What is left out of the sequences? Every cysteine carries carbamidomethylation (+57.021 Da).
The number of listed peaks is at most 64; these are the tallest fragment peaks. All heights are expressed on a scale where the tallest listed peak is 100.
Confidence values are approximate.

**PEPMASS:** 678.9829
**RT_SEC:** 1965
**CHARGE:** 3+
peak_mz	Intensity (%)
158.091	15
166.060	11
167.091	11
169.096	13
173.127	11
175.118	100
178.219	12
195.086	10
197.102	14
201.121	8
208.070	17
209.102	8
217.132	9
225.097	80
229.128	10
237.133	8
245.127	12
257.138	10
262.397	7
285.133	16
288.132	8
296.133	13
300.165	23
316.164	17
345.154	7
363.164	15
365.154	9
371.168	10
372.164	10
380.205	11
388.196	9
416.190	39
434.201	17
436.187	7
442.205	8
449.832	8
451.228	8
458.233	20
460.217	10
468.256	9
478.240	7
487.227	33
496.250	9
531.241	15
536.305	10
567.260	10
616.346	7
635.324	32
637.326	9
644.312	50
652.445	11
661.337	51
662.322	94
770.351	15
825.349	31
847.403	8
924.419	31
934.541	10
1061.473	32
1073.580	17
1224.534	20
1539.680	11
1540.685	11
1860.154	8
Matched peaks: y1-NH3 (158.091), y1 (175.118), a2 (197.102), b2 (225.097), b3 (296.133), int. PFA (316.164), b4-H2O (365.154), int. AYH (372.164), a5 (468.256), b5-H2O (478.240), b5 (496.250), y8^2+ (531.241), y4 (567.260), y12^2+ (770.351), y6 (825.349), y7 (924.419), y8 (1061.473), y9 (1224.534), y12 (1539.680), y12 isotope (1540.685)
Assignment: SHASIPFAYHVEENMFR
Certainty: high, 99%
Bond coverage: 9 of 16 | Precursor neutral mass: 2033.927 Da | Order taken from the database: S1-H2, S4-I5, P6-A8, N14-F16

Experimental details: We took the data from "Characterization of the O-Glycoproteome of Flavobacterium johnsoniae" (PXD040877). The biological material was derived from Flavobacterium johnsoniae UW101. Sample conditions: strain: UW101; material: soluble fraction; extract: SDS-PAGE gel bands, trypsin digest. Digestion protease: trypsin. For these measurements the instrument was Orbitrap Fusion Lumos.